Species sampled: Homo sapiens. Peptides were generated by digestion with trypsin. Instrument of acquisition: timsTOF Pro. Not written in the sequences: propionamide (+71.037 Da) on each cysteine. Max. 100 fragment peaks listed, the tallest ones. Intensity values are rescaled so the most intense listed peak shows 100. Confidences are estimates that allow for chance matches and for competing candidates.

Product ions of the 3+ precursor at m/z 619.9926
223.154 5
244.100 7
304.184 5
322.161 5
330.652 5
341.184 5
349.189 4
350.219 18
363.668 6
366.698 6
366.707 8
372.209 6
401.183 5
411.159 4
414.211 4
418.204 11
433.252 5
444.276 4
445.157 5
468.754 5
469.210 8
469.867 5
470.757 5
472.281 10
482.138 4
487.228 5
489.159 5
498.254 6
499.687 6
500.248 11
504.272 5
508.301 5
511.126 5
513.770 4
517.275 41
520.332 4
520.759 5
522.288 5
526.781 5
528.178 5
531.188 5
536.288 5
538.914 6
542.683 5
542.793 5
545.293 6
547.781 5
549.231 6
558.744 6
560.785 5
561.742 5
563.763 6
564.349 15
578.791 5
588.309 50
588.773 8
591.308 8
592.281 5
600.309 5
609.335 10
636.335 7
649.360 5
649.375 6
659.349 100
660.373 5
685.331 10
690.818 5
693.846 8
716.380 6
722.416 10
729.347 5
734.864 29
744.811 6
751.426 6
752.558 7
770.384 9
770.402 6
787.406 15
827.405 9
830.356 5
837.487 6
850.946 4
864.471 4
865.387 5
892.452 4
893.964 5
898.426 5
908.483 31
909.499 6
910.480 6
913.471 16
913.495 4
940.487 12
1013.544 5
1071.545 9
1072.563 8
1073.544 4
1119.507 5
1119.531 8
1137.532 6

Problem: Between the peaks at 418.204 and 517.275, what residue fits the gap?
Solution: Gap of 99.071 observed, consistent with residue mass 99.068 for valine (V).

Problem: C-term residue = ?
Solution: Residue: arginine (R).

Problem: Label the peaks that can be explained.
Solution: 418.204 [y4]; 517.275 [y5]; 588.309 [y6]; 659.349 [y7]; 787.406 [y8]; 693.846 [y13++]; 893.964 [y17++]; 472.281 [b5]; 609.335 [b6]; 722.416 [b7]; 908.483 [b9]; 1071.545 [b10]; 600.309 [b11++]; 401.183 [y4-NH3]; 500.248 [y5-NH3]; 770.384 [y8-NH3]; 1119.507 [y11-NH3]; 685.331 [y13-NH3++]; 734.864 [y14-NH3++]; 591.308 [b11-H2O++]; 350.219 [internal LVH]

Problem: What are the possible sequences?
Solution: ASTLVHLGEYQAAVDGAR
Posterior probability: 99%

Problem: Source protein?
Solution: Clathrin heavy chain 1 (CLTC, Q00610), residues 1228 to 1245.